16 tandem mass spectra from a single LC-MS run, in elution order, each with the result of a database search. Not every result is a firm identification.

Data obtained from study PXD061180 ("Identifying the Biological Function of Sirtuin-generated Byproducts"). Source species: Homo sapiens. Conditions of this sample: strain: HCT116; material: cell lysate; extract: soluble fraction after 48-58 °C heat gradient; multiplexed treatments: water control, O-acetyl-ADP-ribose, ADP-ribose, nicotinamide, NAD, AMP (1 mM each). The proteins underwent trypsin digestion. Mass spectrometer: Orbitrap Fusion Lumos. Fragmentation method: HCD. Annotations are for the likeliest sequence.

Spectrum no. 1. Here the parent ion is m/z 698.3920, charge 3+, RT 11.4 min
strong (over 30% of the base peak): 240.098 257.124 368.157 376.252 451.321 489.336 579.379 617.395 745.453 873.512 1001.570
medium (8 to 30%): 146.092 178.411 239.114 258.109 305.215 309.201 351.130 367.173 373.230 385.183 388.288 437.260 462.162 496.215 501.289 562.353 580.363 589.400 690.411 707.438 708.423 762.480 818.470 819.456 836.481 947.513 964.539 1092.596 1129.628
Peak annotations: 451.321 [y1 +K[TMTpro]], 579.379 [y2 +Q], 708.423 [y3 +Q[Deamidated]], 836.481 [y4 +Q], 964.539 [y5 +Q], 1092.596 [y6 +Q], 376.252 [b1 +[TMTpro]-A], 489.336 [b2 +L], 617.395 [b3 +Q], 745.453 [b4 +Q], 873.512 [b5 +Q], 1001.570 [b6 +Q], 1129.628 [b7 +Q], 562.353 [y2-NH3], 690.411 [y3-H2O], 818.470 [y4-H2O], 819.456 [y4-NH3], 947.513 [y5-NH3], 589.400 [a3], 257.124 [int(QQ)], 258.109 [int(QQ[Deamidated])], 385.183 [int(QQQ)], 305.215 [tag ion]
Likeliest peptide: [TMTpro]-ALQQQQQQQQ[Deamidated]QK[TMTpro]
Probability: 0.50
Alternative assignments: [TMTpro]-ALQQQQQQQ[Deamidated]QQK[TMTpro] (confidence 0.40); [TMTpro]-ALQQQQQQQQQ[Deamidated]K[TMTpro] (confidence 0.05)
The peaks do not settle the modification site.

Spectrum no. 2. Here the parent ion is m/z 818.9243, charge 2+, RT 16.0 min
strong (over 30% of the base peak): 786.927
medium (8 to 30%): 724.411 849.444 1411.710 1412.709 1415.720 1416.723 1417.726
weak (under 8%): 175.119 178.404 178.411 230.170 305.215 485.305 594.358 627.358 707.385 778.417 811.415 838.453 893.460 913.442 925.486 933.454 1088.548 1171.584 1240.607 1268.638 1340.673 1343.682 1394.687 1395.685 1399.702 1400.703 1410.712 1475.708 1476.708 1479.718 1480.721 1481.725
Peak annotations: 175.119 [y1 +R], 627.358 [y6], 724.411 [y7 +P], 838.453 [y8 +N], 925.486 [y9 +S], 1088.548 [y10 +Y], 913.442 [b5], 707.385 [y7-NH3], 1171.584 [y11-CH4SO], 485.305 [b2-CH4SO], 849.444 [b5-CH4SO], 786.927 [prec-CH4SO++], 305.215 [tag ion]
Likeliest peptide: [TMTpro]-PM[Oxidation]YSNPPLNGAR
Probability: 0.90
Modifications: a TMTpro tag on the N-terminus and oxidation on M2 | Molecular formula: C65[13C]7H114N18[15N]2O21S | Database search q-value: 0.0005 | Stretches of unproven order: P1-M2, P7-A11

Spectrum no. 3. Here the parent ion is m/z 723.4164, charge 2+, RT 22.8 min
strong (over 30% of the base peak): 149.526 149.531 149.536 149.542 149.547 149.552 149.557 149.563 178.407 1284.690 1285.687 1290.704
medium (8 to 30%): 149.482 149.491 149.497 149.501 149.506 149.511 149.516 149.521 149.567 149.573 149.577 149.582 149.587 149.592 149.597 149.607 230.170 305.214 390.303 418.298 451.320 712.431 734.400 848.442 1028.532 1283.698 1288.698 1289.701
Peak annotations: 451.320 [y1 +K[TMTpro]], 712.431 [y3 +NF], 1028.532 [y7], 418.298 [b1 +[TMTpro]-L], 734.400 [b5], 848.442 [b6 +N], 390.303 [a1], 305.214 [tag ion]
Likeliest peptide: [TMTpro]-LGGSDNFK[TMTpro]
Probability: 0.50
Alternative assignments: none of these (confidence 0.50)

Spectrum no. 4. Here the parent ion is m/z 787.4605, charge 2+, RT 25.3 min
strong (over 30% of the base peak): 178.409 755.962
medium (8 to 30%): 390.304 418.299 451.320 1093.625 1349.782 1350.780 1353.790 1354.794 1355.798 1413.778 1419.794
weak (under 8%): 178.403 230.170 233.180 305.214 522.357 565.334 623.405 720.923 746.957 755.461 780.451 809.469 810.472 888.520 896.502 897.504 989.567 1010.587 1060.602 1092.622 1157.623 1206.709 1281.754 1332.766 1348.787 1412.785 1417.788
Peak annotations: 451.320 [y1 +K[TMTpro]], 522.357 [y2 +A], 623.405 [y3 +T], 809.469 [y5 +GE], 896.502 [y6 +S], 418.299 [b1 +[TMTpro]-I], 565.334 [b2 +M[Oxidation]], 1092.622 [y8-CH4SO], 390.304 [a1], 755.461 [prec-CH4SO++], 305.214 [tag ion], 897.504 [y6 13C]
Likeliest peptide: [TMTpro]-IM[Oxidation]LSGETAK[TMTpro]
Probability: 0.90
Modifications: a TMTpro tag on the N-terminus, oxidation on M2 and a TMTpro tag on K9 | Molecular formula: C56[13C]14H122N12[15N]4O21S | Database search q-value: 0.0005 | Stretches of unproven order: G5-E6

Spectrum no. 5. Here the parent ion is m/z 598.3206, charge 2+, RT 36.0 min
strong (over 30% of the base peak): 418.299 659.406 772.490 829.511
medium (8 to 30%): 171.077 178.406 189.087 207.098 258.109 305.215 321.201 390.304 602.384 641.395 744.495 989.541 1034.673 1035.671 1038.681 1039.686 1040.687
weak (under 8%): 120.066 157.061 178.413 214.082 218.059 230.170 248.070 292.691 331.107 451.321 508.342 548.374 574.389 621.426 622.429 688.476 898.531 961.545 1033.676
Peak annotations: 120.066 [y1 +T], 207.098 [y2 +S], 418.299 [b1 +[TMTpro]-L], 602.384 [b3 +PS], 659.406 [b4 +G], 772.490 [b5 +L], 829.511 [b6 +G], 989.541 [b7 +C[Carbamidomethyl]], 189.087 [y2-H2O], 641.395 [b4-H2O], 390.304 [a1], 574.389 [a3], 744.495 [a5], 961.545 [a7], 218.059 [int(GC[Carbamidomethyl])], 248.070 [int(C[Carbamidomethyl]S)], 305.215 [tag ion]
Likeliest peptide: [TMTpro]-LPSGLGC[Carbamidomethyl]ST
Probability: 0.99
Modifications: a TMTpro tag on the N-terminus and carbamidomethylation on C7 | Molecular formula: C44[13C]7H87N11[15N]2O17S | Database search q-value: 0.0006 | Stretches of unproven order: P2-S3

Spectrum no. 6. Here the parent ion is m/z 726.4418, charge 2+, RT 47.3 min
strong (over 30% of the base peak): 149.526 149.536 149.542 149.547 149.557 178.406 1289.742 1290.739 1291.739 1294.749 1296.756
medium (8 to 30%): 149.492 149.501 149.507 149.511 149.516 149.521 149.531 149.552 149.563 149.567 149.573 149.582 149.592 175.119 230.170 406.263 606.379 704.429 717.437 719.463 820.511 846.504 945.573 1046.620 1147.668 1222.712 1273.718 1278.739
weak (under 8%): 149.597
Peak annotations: 175.119 [y1 +R], 846.504 [y8], 945.573 [y9 +V], 1046.620 [y10 +T], 406.263 [b1 +[TMTpro]-T], 606.379 [b3 +TV], 719.463 [b4 +L], 820.511 [b5 +T], 717.437 [prec-H2O++]
Likeliest peptide: [TMTpro]-TTVLTLTGVSR
Probability: 0.90
Modifications: a TMTpro tag on the N-terminus | Molecular formula: C57[13C]7H115N15[15N]2O20 | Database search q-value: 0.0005 | Stretches of unproven order: L6-S10

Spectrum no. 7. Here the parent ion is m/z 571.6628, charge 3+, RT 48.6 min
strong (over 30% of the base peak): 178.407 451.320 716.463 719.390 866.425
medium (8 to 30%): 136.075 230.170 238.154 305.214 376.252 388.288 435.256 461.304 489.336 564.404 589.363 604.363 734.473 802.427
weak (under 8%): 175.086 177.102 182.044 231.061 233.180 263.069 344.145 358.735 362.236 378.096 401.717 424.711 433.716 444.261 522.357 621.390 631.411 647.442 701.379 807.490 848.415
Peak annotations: 451.320 [y1 +K[TMTpro]], 564.404 [y2 +L], 647.442 [y3 +T[Dehydrated]], 734.473 [y4 +S], 376.252 [b1 +[TMTpro]-A], 489.336 [b2 +L], 604.363 [b3 +D], 719.390 [b4 +D], 866.425 [b5 +M[Oxidation]], 716.463 [y4-H2O], 358.735 [y4-H2O++], 701.379 [b4-H2O], 802.427 [b5-CH4SO], 848.415 [b5-H2O], 231.061 [int(DD)], 263.069 [int(DM[Oxidation])], 344.145 [int(LDD)], 378.096 [int(DDM[Oxidation])], 305.214 [tag ion]
Likeliest peptide: [TMTpro]-ALDDM[Oxidation]IST[Dehydrated]LK[TMTpro]
Probability: 0.85
Alternative assignments: [TMTpro]-ALDDM[Oxidation]IS[Dehydrated]TLK[TMTpro] (confidence 0.05)
The peaks do not settle the modification site.
Modifications: a TMTpro tag on the N-terminus, oxidation on M5, dehydration on T8 and a TMTpro tag on K10 | Molecular formula: C63[13C]14H131N13[15N]4O23S | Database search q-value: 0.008 | Stretches of unproven order: none

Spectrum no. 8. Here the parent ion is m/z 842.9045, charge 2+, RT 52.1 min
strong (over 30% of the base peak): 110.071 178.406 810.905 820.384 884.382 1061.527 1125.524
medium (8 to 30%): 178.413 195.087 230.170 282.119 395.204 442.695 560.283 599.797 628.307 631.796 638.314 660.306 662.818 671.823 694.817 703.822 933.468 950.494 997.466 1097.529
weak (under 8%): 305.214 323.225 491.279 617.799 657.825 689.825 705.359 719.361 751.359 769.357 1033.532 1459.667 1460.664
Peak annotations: 560.283 [y5], 491.279 [b2 +[TMTpro]-GE], 638.314 [b3 +M[Oxidation]], 769.357 [b4 +M], 884.382 [b5 +D], 997.466 [b6 +L], 1125.524 [b7 +Q], 631.796 [b8++ +H], 660.306 [b9++ +G], 703.822 [b10++ +S], 705.359 [b4-CH4SO], 820.384 [b5-CH4SO], 933.468 [b6-CH4SO], 1061.527 [b7-CH4SO], 694.817 [b10-H2O++], 751.359 [b11-H2O++], 1097.529 [a7], 810.905 [prec-CH4SO++], 282.119 [int(HGS)], 395.204 [int(HGSL)], 110.071 [Imm-H], 305.214 [tag ion]
Likeliest peptide: [TMTpro]-GEM[Oxidation]MDLQHGSLF
Probability: 0.98
Modifications: a TMTpro tag on the N-terminus and oxidation on M3 | Molecular formula: C66[13C]7H114N16[15N]2O23S2 | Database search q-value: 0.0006 | Stretches of unproven order: G1-E2, L11-F12

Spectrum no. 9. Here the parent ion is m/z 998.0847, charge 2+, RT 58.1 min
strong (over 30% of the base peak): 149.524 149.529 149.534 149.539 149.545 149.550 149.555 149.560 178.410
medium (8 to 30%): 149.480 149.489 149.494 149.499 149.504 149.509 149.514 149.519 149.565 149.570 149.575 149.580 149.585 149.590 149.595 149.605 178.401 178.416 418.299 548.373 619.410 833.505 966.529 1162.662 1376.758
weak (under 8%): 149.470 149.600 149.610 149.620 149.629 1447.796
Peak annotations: 548.373 [y2 +PK[TMTpro]], 619.410 [y3 +A], 418.299 [b1 +[TMTpro]-I], 833.505 [b6], 1162.662 [b9 +TVE], 1376.758 [b11 +VD], 1447.796 [b12 +A]
Likeliest peptide: [TMTpro]-IASSGLTVEVDAPK[TMTpro]
Probability: 0.75
Alternative assignments: none of these (confidence 0.25)

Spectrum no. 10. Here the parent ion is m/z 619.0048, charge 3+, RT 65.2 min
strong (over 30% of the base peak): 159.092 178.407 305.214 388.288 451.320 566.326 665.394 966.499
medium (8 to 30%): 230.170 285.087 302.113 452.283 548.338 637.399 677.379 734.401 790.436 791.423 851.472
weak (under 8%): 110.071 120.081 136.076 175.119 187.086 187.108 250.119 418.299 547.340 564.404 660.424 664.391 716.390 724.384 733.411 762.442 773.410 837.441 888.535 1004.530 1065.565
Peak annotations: 451.320 [y1 +K[TMTpro]], 548.338 [y2 +D[Dehydrated]], 733.411 [y4 +GQ], 790.436 [y5 +G], 1004.530 [y7 +DV], 452.283 [b1 +[TMTpro]-F], 566.326 [b2 +N], 665.394 [b3 +V], 851.472 [b4 +W], 966.499 [b5 +D], 1065.565 [b6 +V], 716.390 [y4-NH3], 773.410 [y5-NH3], 637.399 [a3], 302.113 [int(WD)], 120.081 [Imm-F], 159.092 [Imm-W], 305.214 [tag ion]
Likeliest peptide: [TMTpro]-FNVWDVGGQD[Dehydrated]K[TMTpro]
Probability: 0.85
Alternative assignments: none of these (confidence 0.15)
Modifications: a TMTpro tag on the N-terminus, dehydration on D10 and a TMTpro tag on K11 | Molecular formula: C73[13C]14H129N17[15N]4O23 | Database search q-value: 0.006 | Stretches of unproven order: G8-Q9

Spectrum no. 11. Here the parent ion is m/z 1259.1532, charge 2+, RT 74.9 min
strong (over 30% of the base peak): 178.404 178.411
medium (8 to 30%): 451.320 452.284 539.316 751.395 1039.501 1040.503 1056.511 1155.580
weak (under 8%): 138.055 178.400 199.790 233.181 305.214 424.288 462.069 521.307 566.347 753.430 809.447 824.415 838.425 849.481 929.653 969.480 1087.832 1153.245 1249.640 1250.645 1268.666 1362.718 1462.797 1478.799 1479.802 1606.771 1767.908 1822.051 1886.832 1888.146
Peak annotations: 451.320 [y1 +K[TMTpro]], 566.347 [y2 +D], 809.447 [y4 +GW], 969.480 [y5 +C[Carbamidomethyl]], 1056.511 [y6 +S], 1155.580 [y7 +V], 1268.666 [y8 +I], 1478.799 [y10 +PI], 452.284 [b1 +[TMTpro]-F], 539.316 [b2 +S], 751.395 [b4 +PN[Deamidated]], 838.425 [b5 +S], 1039.501 [b7 +SN], 1249.640 [b9 +PI], 1362.718 [b10 +I], 521.307 [b2-H2O], 424.288 [a1], 1250.645 [prec-NH3++], 305.214 [tag ion], 1040.503 [b7 13C], 1479.802 [y10 13C]
Likeliest peptide: [TMTpro]-FSPN[Deamidated]SSNPIIVSC[Carbamidomethyl]GWDK[TMTpro]
Probability: 0.95
Modifications: a TMTpro tag on the N-terminus, deamidation on N4, carbamidomethylation on C13 and a TMTpro tag on K17 | Molecular formula: C100[13C]14H175N23[15N]4O34S | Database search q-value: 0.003 | Stretches of unproven order: P3-N4, S6-N7, P8-I9, G14-W15

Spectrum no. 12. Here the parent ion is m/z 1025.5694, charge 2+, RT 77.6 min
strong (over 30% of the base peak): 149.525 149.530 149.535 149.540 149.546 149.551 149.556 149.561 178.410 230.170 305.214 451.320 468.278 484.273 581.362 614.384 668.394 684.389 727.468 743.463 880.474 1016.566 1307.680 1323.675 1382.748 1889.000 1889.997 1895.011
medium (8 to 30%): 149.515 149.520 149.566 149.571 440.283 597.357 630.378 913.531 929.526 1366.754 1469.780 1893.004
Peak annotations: none made
Likeliest peptide: unassigned

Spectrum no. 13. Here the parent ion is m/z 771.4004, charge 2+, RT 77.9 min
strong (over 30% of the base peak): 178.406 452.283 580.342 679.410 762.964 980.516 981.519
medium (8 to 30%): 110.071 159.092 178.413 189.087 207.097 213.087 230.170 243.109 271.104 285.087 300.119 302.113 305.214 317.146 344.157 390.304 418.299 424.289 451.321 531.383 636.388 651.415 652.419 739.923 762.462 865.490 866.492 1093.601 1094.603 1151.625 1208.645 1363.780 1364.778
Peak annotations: 207.097 [y2 +TS], 452.283 [b1 +[TMTpro]-F], 580.342 [b2 +Q], 679.410 [b3 +V], 865.490 [b4 +W], 980.516 [b5 +D], 1093.601 [b6 +L], 189.087 [y2-H2O], 317.146 [y3-H2O], 424.289 [a1], 651.415 [a3], 243.109 [int(GGQ)], 344.157 [int(GGQT)], 159.092 [Imm-W], 305.214 [tag ion]
Likeliest peptide: [TMTpro]-FQVWDLGGQTS
Probability: 0.99
Modifications: a TMTpro tag on the N-terminus | Molecular formula: C64[13C]7H105N15[15N]2O21 | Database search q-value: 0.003 | Stretches of unproven order: G7-Q9, T10-S11

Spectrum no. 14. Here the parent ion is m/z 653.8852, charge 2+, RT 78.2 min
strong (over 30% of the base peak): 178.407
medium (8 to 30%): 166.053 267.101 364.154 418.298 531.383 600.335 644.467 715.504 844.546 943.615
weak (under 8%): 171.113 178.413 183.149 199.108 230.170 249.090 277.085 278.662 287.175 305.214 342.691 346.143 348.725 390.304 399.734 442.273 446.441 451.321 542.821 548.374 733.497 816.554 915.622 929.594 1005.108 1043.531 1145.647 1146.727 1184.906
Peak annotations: 166.053 [y1 +M[Oxidation]], 267.101 [y2 +T], 364.154 [y3 +P], 418.298 [b1 +[TMTpro]-I], 531.383 [b2 +L], 644.467 [b3 +L], 715.504 [b4 +A], 844.546 [b5 +E], 943.615 [b6 +V], 249.090 [y2-H2O], 346.143 [y3-H2O], 390.304 [a1], 816.554 [a5], 915.622 [a6], 171.113 [int(PT-CO)], 199.108 [int(PT)], 305.214 [tag ion]
Likeliest peptide: [TMTpro]-ILLAEVPTM[Oxidation]
Probability: 0.99
Modifications: a TMTpro tag on the N-terminus and oxidation on M9 | Molecular formula: C53[13C]7H104N10[15N]2O17S | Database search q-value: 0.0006 | Stretches of unproven order: none

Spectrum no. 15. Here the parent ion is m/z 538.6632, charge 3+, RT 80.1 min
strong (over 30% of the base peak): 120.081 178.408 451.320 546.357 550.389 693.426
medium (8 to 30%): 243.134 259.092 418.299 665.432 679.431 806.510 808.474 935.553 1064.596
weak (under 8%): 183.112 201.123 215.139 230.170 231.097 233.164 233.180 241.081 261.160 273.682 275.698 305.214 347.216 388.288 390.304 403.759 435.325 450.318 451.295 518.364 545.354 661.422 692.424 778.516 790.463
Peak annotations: 451.320 [y1 +K[TMTpro]], 550.389 [y2 +V], 275.698 [y2++], 679.431 [y3 +E], 808.474 [y4 +E], 418.299 [b1 +[TMTpro]-L], 546.357 [b2 +Q], 693.426 [b3 +F], 806.510 [b4 +L], 935.553 [b5 +E], 1064.596 [b6 +E], 661.422 [y3-H2O], 790.463 [y4-H2O], 390.304 [a1], 518.364 [a2], 665.432 [a3], 778.516 [a4], 215.139 [int(LE-CO)], 231.097 [int(EE-CO)], 233.164 [int(FL-CO)], 241.081 [int(EE-H2O)], 243.134 [int(LE)], 259.092 [int(EE)], 261.160 [int(FL)], 120.081 [Imm-F], 305.214 [tag ion]
Likeliest peptide: [TMTpro]-LQFLEEVK[TMTpro]
Probability: 0.99
Modifications: a TMTpro tag on the N-terminus and a TMTpro tag on K8 | Molecular formula: C63[13C]14H126N12[15N]4O20 | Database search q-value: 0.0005 | Stretches of unproven order: none

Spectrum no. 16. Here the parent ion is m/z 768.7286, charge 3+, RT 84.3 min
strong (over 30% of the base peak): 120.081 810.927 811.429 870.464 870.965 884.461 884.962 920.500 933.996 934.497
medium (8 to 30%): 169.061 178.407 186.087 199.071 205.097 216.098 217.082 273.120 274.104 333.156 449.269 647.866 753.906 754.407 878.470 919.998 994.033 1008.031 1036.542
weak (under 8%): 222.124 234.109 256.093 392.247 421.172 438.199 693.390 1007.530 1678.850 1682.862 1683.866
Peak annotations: 234.109 [y2 +QS], 438.199 [y4 +FG], 392.247 [b1 +[TMTpro]-S], 449.269 [b2 +G], 693.390 [b4 +PF], 878.470 [b6 +GQ], 647.866 [b9++ +IFR], 753.906 [b11++ +PD], 810.927 [b12++ +N], 884.461 [b13++ +F], 933.996 [b14++ +V], 1007.530 [b15++ +F], 216.098 [y2-H2O], 217.082 [y2-NH3], 273.120 [y3-H2O], 274.104 [y3-NH3], 421.172 [y4-NH3], 333.156 [int(FGQ)], 120.081 [Imm-F], 754.407 [b11++ 13C], 811.429 [b12++ 13C], 884.962 [b13++ 13C], 934.497 [b14++ 13C]
Likeliest peptide: [TMTpro]-SGPFGQIFRPDNFVFGQS
Probability: 0.99
Modifications: a TMTpro tag on the N-terminus | Molecular formula: C101[13C]7H155N25[15N]2O29 | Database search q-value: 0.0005 | Stretches of unproven order: P3-F4, G5-Q6, I7-R9, P10-D11, Q17-S18